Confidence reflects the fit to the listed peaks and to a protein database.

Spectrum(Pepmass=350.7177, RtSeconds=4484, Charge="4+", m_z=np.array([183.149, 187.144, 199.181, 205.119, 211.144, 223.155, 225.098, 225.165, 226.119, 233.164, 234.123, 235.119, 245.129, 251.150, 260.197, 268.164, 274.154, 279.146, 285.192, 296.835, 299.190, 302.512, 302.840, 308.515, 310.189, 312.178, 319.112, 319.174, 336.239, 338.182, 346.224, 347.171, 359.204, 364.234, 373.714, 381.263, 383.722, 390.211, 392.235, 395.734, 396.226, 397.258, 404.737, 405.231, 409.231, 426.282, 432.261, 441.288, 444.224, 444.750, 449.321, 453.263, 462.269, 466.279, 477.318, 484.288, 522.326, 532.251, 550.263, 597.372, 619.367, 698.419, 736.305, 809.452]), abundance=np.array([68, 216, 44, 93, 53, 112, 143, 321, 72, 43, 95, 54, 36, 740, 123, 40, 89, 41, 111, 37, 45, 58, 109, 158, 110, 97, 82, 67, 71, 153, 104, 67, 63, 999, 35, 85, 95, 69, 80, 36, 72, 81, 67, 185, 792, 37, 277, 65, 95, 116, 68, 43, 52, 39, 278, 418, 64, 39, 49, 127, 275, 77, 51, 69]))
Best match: LHLIPQTLSHLK (confidence 0.99)
Backbone bonds with an ion: 8 of 11; Protein match: Cytoplasmic dynein 1 heavy chain 1 (DYNC1H1, Q14204); Species: Homo sapiens
Explained peaks: 183.149 (IP-CO internal), 211.144 (IP internal), 223.155 (a(2)), 225.098 (SH internal), 226.119 (PQ internal), 251.150 (b(2)), 260.197 (y(2)), 299.190 (y(5)++), 308.515 (y(8)+++), 336.239 (a(3)), 338.182 (LSH internal), 346.224 (b(3)-H2O), 364.234 (b(3)), 397.258 (y(3)), 404.737 (y(7)-H2O++), 405.231 (y(7)-NH3++), 449.321 (a(4)), 453.263 (y(8)-H2O++), 462.269 (y(8)++), 466.279 (y(4)-H2O), 477.318 (b(4)), 484.288 (y(4)), 597.372 (y(5)), 698.419 (y(6)), 809.452 (y(7)-NH3)

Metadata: Origin (species): Homo sapiens. Sample details: run type: fraction series; material: cell lysate tryptic digest; method: 2D SCX-RP UHPLC-MS/MS, long gradients; fraction: SCX 500 mM salt step. The technique used to fragment the peptides was HCD.